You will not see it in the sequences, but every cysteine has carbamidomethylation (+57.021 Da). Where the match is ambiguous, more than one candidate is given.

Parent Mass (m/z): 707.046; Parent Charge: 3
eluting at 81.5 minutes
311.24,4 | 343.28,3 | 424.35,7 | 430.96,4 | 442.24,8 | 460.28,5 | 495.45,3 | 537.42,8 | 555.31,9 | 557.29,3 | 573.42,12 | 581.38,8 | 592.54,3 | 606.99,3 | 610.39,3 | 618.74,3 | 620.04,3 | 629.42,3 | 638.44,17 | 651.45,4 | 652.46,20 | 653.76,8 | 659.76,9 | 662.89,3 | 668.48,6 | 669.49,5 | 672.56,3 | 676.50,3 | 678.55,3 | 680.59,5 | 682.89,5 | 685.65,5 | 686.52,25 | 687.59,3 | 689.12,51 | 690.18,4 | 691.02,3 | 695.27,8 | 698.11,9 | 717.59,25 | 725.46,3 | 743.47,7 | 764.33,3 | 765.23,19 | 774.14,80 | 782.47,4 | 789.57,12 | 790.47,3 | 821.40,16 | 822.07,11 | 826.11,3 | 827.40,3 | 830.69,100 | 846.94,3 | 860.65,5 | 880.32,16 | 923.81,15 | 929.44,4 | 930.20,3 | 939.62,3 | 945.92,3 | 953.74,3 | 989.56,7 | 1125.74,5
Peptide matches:
- AAMSVLIGTNTAEAHPVIASR(+10): 0.99
Mods: a heavy SILAC label on R21
Share of listed intensity explained: 71%
Bonds covered: 12 of 20
Protein's organism: Staphylococcus aureus
What each peak is: 442.24 b5-18, 460.28 b5, 537.42 y5-18, 555.31 y5, 573.42 b6, 638.44 y12^2, 652.46 y6, 659.76 y19^3, 668.48 b7-18, 686.52 b7, 687.59 b7+i, 689.12 y13^2, 717.59 y14^2, 743.47 b8, 765.23 y15-18^2, 774.14 y15^2, 789.57 y7, 790.47 y7+i, 830.69 y16^2, 860.65 y8, 880.32 y17^2 or b18-18^2, 923.81 y18^2, 989.56 y9

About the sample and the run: Taxon: Staphylococcus aureus subsp. aureus str. Newman. The enzyme used for digestion was trypsin. The peptide ions were fragmented by CID. Fragment masses are of low resolution, good to about 0.5 m/z.